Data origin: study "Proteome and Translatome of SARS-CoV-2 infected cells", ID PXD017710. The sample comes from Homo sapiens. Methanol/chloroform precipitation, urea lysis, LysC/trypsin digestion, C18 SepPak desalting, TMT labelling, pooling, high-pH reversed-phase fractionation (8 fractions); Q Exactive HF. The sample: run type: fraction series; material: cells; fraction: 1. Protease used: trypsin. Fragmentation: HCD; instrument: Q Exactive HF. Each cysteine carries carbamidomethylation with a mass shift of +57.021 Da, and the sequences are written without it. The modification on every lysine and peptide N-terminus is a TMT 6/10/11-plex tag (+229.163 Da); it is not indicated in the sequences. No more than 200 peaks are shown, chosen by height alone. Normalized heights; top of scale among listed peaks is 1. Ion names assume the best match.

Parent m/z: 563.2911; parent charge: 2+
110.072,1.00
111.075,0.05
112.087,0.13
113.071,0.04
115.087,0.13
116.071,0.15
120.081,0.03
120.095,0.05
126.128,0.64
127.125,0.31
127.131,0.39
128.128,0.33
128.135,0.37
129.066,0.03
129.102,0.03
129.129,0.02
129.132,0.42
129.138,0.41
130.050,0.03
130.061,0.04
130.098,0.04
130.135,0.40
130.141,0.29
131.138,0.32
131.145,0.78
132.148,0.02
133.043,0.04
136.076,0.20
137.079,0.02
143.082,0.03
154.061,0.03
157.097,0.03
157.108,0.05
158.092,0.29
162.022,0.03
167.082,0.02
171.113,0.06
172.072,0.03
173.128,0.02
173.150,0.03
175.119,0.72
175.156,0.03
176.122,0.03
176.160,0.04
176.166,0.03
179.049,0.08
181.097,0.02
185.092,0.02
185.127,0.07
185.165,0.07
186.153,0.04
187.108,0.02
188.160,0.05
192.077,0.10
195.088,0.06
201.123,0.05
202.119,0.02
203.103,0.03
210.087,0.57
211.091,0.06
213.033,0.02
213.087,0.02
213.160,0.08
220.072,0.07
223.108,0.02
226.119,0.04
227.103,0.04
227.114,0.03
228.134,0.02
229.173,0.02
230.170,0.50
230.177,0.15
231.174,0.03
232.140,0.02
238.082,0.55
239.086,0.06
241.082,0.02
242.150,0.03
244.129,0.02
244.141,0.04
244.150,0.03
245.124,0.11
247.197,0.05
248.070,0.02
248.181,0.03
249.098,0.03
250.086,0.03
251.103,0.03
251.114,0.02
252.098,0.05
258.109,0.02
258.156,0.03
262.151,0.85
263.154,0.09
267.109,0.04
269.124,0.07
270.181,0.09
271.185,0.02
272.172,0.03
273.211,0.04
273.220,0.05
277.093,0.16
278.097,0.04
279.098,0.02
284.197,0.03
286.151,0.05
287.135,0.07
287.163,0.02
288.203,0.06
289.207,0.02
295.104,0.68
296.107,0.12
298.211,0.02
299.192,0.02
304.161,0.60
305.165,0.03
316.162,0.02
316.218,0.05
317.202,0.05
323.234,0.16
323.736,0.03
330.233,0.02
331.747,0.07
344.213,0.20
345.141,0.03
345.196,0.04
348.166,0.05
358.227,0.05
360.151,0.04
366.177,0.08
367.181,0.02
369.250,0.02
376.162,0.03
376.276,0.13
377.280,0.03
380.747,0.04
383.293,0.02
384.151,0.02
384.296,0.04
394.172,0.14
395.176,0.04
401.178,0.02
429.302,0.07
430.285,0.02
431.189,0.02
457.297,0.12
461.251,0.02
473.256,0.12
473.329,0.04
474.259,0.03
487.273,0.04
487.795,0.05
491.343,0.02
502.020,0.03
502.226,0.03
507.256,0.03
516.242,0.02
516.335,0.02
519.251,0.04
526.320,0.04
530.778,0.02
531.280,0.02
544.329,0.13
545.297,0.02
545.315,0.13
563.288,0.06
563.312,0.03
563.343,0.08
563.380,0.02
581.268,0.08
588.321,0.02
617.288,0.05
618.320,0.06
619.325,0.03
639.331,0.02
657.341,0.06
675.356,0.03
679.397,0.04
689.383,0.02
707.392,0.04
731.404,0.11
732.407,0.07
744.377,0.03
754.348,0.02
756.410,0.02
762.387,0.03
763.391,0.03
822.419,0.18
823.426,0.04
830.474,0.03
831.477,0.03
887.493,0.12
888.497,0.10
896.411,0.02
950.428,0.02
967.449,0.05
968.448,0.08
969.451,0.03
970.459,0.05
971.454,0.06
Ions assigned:
175.119,y1 +R
304.161,y2 +E
344.213,b1 +N
457.297,b2 +L
544.329,b3 +S
707.392,b4 +Y
822.419,b5 +D
157.108,y1-H2O
158.092,y1-NH3
286.151,y2-H2O
287.135,y2-NH3
401.178,y3-H2O
526.320,b3-H2O
689.383,b4-H2O
316.218,a1
429.302,a2
516.335,a3
679.397,a4
563.288,precursor++
112.087,R-NH3 immonium
136.076,Y immonium
230.170,tag ion
126.128,reporter ion
127.125,reporter ion
127.131,reporter ion
128.128,reporter ion
128.135,reporter ion
129.129,reporter ion
129.132,reporter ion
129.138,reporter ion
130.135,reporter ion
130.141,reporter ion
131.138,reporter ion
131.145,reporter ion
132.148,reporter ion isotope
137.079,Y immonium isotope
176.122,y1 isotope
231.174,tag ion isotope
305.165,y2 isotope
823.426,b5 isotope
What it could be:
1. NLSYDER	very strong
Modifications: only the fixed ones
Formula: C45[13C]4H77N12[15N]O17
Monoisotopic mass: 1124.5665 Da
Precursor mass error: +1.0 ppm
Matched intensity: 44%
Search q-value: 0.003
From protein: Ubiquitin carboxyl-terminal hydrolase 28 (USP28, Q96RU2)
Location: 854-860
Protein's organism: Homo sapiens
Neutral mass: 1124.568 Da